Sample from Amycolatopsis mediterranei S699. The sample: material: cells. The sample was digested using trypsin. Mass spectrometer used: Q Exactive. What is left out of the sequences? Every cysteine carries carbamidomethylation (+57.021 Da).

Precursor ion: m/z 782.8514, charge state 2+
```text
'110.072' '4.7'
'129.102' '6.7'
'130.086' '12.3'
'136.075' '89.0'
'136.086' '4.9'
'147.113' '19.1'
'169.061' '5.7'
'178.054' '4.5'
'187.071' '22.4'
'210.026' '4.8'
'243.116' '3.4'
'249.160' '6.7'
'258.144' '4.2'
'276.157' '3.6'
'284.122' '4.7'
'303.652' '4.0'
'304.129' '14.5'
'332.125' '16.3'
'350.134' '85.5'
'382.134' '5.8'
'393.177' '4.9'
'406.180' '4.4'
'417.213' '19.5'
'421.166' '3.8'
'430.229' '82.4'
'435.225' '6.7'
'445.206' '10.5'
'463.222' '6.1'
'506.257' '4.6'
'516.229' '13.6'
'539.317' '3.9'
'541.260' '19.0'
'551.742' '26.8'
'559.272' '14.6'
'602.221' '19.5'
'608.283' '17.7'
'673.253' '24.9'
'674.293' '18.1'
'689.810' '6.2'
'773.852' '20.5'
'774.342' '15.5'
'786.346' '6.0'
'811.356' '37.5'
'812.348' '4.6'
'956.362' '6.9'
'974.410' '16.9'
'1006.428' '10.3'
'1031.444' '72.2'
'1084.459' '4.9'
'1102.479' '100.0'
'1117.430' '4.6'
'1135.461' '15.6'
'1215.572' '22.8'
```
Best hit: EGYIAGYHDEPGEK 0.99
Backbone bonds with an ion: 11 of 13
From protein: Small ribosomal subunit protein uS8 (rpsH, A0A9R0NRA1)
Residues: 43-56
Precursor neutral mass: 1563.688 Da
Identified fragments:
1102.48 → y10
136.08 → Imm-Y
350.13 → b3
430.23 → y4
1031.44 → y9
811.36 → y7
551.74 → y10²⁺
1215.57 → y11
187.07 → b2
773.85 → precursor-H2O²⁺
147.11 → y1
541.26 → y5-H2O
674.29 → y6
608.28 → y11²⁺
974.41 → y8
332.13 → b3-H2O
1135.46 → b10
774.34 → precursor-NH3²⁺
559.27 → y5
516.23 → y9²⁺
130.09 → y1-NH3
445.21 → b4-H2O
1006.43 → b9
435.23 → a4
129.10 → y1-H2O
689.81 → y12²⁺
463.22 → b4
382.13 → internal HDE
169.06 → b2-H2O
1084.46 → y10-H2O
110.07 → Imm-H
284.12 → internal EPG
406.18 → y7²⁺
258.14 → y2-H2O
276.16 → y2